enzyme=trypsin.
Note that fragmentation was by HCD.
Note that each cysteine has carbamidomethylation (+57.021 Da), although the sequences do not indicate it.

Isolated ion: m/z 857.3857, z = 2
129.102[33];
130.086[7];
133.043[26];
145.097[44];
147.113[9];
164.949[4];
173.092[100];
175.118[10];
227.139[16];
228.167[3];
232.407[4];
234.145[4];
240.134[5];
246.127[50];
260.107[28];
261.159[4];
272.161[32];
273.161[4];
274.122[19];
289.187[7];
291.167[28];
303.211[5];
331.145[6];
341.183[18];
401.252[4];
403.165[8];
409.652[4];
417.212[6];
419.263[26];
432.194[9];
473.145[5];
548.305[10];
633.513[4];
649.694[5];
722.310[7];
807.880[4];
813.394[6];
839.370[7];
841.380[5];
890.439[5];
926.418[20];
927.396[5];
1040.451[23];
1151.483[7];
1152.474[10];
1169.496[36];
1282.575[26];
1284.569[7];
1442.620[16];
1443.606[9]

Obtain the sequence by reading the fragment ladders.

The precursor, m/z 857.3857 with charge state 2+, has neutral mass 1712.757 Da.

y ions, from the C-terminus, starting at water plus a proton (19.018):
y1 147.113: +128.095 = K
y2 234.145: +87.032 = S
y3 291.167: +57.022 = G
y4 419.263: +128.096 = K
y5 548.305: +129.042 = E
y7 839.370: +291.065 = a gap that fits C(+57.02) + M (order open)
y9 1040.451: +201.081 = a gap that fits N + S (order open)
y10 1169.496: +129.045 = E
y11 1282.575: +113.079 = L/I
y12 1442.620: +160.045 = C(+57.02)
Mass difference, last y ion to MH+: 271.14 = a gap that fits D + R (order open)

b series (read from the N-terminus; start 1.007, a proton):
b2 173.092: +172.085 = a gap that fits A + T (order open)
b3 272.161: +99.069 = V
b4 432.194: +160.033 = C(+57.02)

Together the steps give [gap 172.085]VCLE[gap 201.081][gap 291.065]EKGSK, with each open stretch written as its mass. Each L may be isoleucine.

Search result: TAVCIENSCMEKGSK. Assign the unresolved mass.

172.085 Da is TA, whose residues add up to 172.085.
201.081 Da is NS, whose residues add up to 201.075.
291.065 Da is C[Carbamidomethyl]M, whose residues add up to 291.071.
Whole peptide: calculated 1712.753 Da, measured 1712.757.

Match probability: 0.99
Fragment annotation: 129.10: y(1)-H2O | 130.09: y(1)-NH3 | 133.04: imm(C(cam)) | 145.10: a(2) | 147.11: y(1) | 173.09: b(2) | 234.15: y(2) | 246.13: CI-CO internal | 260.11: VC internal | 272.16: b(3) | 274.12: CI internal | 291.17: y(3) | 331.15: AVC internal | 401.25: y(4)-H2O | 403.17: CIE internal | 419.26: y(4) | 432.19: b(4) | 548.31: y(5) | 839.37: y(7) | 1040.45: y(9) | 1151.48: y(10)-H2O | 1152.47: y(10)-NH3 | 1169.50: y(10) | 1282.58: y(11) | 1442.62: y(12)